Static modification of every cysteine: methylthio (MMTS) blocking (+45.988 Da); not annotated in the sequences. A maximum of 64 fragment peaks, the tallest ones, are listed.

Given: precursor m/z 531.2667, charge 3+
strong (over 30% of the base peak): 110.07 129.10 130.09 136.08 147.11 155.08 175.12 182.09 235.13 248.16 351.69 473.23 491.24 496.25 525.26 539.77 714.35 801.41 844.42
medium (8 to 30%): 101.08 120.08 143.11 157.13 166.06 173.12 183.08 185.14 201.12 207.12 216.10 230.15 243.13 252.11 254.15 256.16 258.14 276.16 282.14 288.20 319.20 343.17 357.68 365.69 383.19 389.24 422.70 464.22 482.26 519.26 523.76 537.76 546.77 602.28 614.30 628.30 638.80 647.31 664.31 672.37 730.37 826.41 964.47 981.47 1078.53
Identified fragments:
imm H	110.07
imm F	120.08
y(1)-NH3	130.09
imm Y	136.08
y(1)	147.11
b(2)-H2O	182.09
internal VT	201.12
internal TN	216.10
y(2)-H2O	230.15
y(2)	248.16
internal HN	252.11
b(3)-NH3	282.14
y(3)	319.20
y(6)²⁺	365.69
b(4)-NH3	383.19
b(8)-H2O²⁺	422.70
b(9)-H2O²⁺	473.23
y(4)	482.26
y(8)²⁺	491.24
b(5)-H2O	496.25
parent-H2O³⁺	525.26
y(9)²⁺	539.77
b(10)-H2O²⁺	546.77
b(11)-H2O²⁺	628.30
y(11)-NH3²⁺	638.80
y(11)²⁺	647.31
b(12)-NH3²⁺	664.31
b(13)-H2O²⁺	714.35
y(6)	730.37
y(7)-H2O	826.41
y(7)	844.42
y(8)-NH3	964.47
y(8)	981.47
y(9)	1078.53
Suggested sequence: QAVTNPHNTFYATK, almost certain
PTMs: none | Monoisotopic mass: 1590.7791 Da | Precursor error: -0.5 ppm | Bonds covered: 9 of 13 | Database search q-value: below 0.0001 | Species: Gallus gallus

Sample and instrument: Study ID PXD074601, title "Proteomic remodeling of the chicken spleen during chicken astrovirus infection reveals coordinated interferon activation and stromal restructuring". Derived from Gallus gallus. Peptides were produced with trypsin as the protease. Source instrument: Q Exactive.